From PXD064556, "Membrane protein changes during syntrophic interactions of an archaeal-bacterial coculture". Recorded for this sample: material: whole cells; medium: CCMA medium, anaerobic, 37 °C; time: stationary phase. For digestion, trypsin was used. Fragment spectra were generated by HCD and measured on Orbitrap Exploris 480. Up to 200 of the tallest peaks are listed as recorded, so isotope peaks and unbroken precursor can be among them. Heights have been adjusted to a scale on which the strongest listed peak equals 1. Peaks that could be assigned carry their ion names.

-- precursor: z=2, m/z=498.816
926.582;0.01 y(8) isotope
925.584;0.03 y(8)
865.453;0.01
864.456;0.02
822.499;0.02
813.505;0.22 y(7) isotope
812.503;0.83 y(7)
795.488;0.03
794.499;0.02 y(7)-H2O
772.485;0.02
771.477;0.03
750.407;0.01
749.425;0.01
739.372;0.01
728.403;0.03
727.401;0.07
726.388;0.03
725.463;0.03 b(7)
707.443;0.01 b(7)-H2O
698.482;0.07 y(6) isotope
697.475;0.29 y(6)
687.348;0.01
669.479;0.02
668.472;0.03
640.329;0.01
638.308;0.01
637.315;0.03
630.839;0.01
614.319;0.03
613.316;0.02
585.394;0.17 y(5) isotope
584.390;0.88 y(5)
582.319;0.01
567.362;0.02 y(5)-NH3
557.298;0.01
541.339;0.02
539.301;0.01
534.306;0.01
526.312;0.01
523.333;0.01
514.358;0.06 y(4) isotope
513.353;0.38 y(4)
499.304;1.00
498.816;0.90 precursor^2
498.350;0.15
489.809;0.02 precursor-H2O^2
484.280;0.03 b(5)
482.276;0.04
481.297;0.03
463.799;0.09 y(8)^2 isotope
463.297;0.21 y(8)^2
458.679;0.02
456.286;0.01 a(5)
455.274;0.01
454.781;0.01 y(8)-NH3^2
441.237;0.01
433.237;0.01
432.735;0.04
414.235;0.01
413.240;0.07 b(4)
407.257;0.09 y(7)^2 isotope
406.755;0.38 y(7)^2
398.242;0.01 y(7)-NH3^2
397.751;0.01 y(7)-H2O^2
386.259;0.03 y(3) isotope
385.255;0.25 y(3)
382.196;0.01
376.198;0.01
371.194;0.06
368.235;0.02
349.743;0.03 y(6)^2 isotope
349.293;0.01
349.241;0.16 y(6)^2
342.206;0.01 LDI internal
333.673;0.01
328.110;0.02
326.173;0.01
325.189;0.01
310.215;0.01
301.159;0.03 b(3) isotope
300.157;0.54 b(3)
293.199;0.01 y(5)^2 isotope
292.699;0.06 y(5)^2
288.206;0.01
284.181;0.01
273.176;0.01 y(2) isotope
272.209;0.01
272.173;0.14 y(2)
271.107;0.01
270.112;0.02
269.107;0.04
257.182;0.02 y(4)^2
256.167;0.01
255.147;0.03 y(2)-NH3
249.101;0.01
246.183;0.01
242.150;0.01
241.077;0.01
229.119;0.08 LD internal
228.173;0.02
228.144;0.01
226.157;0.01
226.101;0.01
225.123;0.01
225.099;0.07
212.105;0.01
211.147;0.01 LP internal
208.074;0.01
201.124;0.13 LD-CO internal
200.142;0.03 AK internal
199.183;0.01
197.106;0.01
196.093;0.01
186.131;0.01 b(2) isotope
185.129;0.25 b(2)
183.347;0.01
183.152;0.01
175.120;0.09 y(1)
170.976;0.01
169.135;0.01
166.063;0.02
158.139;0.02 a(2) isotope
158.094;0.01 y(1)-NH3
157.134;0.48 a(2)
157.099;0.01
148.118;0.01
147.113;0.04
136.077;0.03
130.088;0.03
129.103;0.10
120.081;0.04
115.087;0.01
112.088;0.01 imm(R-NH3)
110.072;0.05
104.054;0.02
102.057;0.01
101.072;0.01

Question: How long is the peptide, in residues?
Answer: Residue count: 9.

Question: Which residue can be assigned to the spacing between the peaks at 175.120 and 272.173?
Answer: The gap equals 97.053 and corresponds to proline (P), which has a residue mass of 97.053.

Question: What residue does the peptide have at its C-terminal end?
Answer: R, arginine.

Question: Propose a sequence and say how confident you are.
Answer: ALDIAKLPR
Certainty: 0.99
Competing matches: -

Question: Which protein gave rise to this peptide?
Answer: Lon protease (lon, A0A0H3A8D8, Nitratidesulfovibrio vulgaris), residues 339 to 347.

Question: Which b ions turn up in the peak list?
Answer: b2, b3, b4, b5 and b7.